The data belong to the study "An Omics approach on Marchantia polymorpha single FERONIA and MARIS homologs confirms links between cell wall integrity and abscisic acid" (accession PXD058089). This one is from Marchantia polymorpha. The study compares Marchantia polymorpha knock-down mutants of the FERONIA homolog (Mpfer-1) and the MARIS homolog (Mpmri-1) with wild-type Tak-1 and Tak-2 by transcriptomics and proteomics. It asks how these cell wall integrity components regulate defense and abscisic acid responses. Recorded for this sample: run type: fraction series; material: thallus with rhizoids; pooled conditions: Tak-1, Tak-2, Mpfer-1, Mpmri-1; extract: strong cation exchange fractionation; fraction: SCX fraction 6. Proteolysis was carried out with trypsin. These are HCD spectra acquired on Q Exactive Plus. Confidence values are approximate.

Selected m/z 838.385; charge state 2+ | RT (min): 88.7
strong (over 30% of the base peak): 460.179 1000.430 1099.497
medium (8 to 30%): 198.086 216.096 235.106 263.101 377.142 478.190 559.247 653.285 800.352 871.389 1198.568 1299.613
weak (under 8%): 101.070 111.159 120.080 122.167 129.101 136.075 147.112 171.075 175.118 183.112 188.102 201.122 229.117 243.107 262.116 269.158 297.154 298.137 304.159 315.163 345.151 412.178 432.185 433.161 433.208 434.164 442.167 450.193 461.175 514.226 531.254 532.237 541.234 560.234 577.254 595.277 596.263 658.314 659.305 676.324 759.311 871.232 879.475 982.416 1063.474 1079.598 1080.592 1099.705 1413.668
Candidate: DFNTVVEAFGYEER (prob. 99%)
PTMs: none
Formula: C75H106N18O26
Calculated mass: 1674.7526 Da
Cleavages seen: 11 of 13
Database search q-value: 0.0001
Fragment ions: Imm-F = 120.080, Imm-Y = 136.075, y1 = 175.118, int(TV-H2O) = 183.112, int(NT-CO) = 188.102, int(NT-H2O) = 198.086, int(TV) = 201.122, int(NT) = 216.096, int(VE) = 229.117, a2 = 235.106, int(FN) = 262.116, b2 = 263.101, int(NTV-H2O) = 297.154, y2 = 304.159, int(NTV) = 315.163, b3 = 377.142, a4 = 450.193, b4-H2O = 460.179, b4 = 478.190, b5-H2O = 559.247, b5-NH3 = 560.234, b5 = 577.254, y4 = 596.263, y5 = 653.285, b6-H2O = 658.314, b6-NH3 = 659.305, b6 = 676.324, y6 = 800.352, y7 = 871.389, y8-H2O = 982.416, y8 = 1000.430, b10-NH3 = 1063.474, y9 = 1099.497, y10 = 1198.568, y11 = 1299.613